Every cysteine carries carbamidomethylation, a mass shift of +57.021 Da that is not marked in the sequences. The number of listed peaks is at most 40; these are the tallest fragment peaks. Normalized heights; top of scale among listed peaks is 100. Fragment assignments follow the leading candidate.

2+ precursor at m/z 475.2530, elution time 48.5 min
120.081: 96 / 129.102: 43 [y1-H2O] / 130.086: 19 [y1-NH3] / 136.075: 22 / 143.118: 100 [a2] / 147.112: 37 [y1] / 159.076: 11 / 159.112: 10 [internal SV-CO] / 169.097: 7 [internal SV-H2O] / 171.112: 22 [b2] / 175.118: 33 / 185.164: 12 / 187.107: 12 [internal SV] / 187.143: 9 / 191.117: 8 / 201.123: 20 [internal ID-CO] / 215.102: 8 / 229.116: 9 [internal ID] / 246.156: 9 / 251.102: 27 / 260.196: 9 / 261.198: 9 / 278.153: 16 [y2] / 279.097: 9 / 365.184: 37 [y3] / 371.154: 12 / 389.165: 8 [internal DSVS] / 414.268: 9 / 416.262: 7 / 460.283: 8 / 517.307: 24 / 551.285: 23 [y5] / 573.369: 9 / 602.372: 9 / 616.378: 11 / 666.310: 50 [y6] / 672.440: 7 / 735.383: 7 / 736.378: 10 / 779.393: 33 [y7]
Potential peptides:
1. GLIDSVSMK - 0.99
Chemical formula: C40H72N10O14S
Source protein: Mis18-binding protein 1 (Mis18bp1, Q80WQ8)
Protein's organism: Mus musculus
Measured neutral mass: 948.491 Da
Order not fixed by the main ion series: G1-L2, S5-V6

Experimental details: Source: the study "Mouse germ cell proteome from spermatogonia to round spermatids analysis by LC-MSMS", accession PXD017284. The sample derives from Mus musculus. Conditions of this sample: material: male germ cells; fraction: fraction 3. Digestion was done with trypsin. For these measurements the instrument was Q Exactive HF and fragmentation was done by HCD.